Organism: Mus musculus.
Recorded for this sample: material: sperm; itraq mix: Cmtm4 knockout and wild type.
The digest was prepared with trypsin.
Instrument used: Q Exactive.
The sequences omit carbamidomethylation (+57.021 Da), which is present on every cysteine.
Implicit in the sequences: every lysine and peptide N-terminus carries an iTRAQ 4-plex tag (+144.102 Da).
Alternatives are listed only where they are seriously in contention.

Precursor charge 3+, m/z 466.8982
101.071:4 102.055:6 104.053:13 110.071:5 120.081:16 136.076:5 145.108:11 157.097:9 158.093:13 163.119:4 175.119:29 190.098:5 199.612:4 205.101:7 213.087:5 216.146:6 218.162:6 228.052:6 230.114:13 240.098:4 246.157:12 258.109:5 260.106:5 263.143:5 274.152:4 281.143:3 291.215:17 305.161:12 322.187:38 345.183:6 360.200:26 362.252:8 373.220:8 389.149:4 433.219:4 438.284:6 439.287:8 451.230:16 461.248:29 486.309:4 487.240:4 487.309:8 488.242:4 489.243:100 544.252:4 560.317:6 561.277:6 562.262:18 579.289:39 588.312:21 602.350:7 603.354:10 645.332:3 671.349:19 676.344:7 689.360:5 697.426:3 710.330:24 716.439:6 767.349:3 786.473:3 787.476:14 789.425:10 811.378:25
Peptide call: TNEVTMQEFR 0.99
Modified residues: only the fixed ones; Intensity explained: 72%; Bond coverage: 9 of 9; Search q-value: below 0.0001; Protein: Fibrous sheath CABYR-binding protein (Fscb, A1EGX6); Position in protein: 982-991; Observed mass: 1397.673 Da; Order taken from the database: none
Ion assignments:
y1	175.119
y2	322.187
y3	451.230
y4	579.289
y5	710.330
y6	811.378
b1	246.157
b2	360.200
b3	489.243
b4	588.312
b5	689.360
y1-NH3	158.093
y2-NH3	305.161
y3-H2O	433.219
y4-H2O	561.277
y4-NH3	562.262
y4-H2O^2	281.143
b5-H2O	671.349
a1	218.162
a3	461.248
a4	560.317
int. QE-CO	230.114
int. QE-H2O	240.098
int. QE	258.109
int. MQ	260.106
int. MQE	389.149
imm Q	101.071
imm E	102.055
imm M	104.053
imm F	120.081
whole tag	145.108